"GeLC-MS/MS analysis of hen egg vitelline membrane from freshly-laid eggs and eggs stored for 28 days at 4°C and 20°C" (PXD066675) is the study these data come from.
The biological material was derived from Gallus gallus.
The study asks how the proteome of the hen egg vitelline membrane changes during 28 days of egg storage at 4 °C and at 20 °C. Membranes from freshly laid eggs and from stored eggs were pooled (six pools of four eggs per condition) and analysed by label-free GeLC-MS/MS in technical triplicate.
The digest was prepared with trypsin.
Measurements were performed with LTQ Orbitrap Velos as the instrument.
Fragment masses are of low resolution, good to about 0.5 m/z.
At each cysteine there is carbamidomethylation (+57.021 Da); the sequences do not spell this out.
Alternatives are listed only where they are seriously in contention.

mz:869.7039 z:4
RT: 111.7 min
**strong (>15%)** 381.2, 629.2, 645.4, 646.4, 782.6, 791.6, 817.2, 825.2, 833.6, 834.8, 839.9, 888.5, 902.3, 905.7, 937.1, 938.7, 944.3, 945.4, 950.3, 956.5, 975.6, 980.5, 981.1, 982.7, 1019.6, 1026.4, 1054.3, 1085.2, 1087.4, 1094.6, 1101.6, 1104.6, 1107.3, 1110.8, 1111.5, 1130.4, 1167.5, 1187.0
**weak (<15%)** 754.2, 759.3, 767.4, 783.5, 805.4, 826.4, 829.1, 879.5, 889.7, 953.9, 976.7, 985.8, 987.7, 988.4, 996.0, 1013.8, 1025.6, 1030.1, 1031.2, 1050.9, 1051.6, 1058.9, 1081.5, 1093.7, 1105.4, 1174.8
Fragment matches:
645.4,y6
888.5,y9 +GSV
975.6,y10 +S
1104.6,y11 +E
1058.9,y20++
629.2,b6
944.3,b18++
1101.6,b20++ +WE
1187.0,b22++ +GI
834.8,b23+++ +E
1054.3,b30+++
879.5,b17++ or b9-NH3
980.5,y19++ or b10-NH3
987.7,y28+++ or b28+++
1110.8,b11 or b32+++
1130.4,b21++ or y32+++
646.4,y6 isotope
976.7,y10 isotope
Peptide: SAGWNIPIGTLLHRGAIEWEGIESGSVEQAVAK
Confidence: 0.50
Could also be: SAGWNIPIGTLIHRGAIEWEGIESGSVEQAVAK (confidence 0.50)
Leucine and isoleucine cannot be told apart here.
Observed mass: 3474.786 Da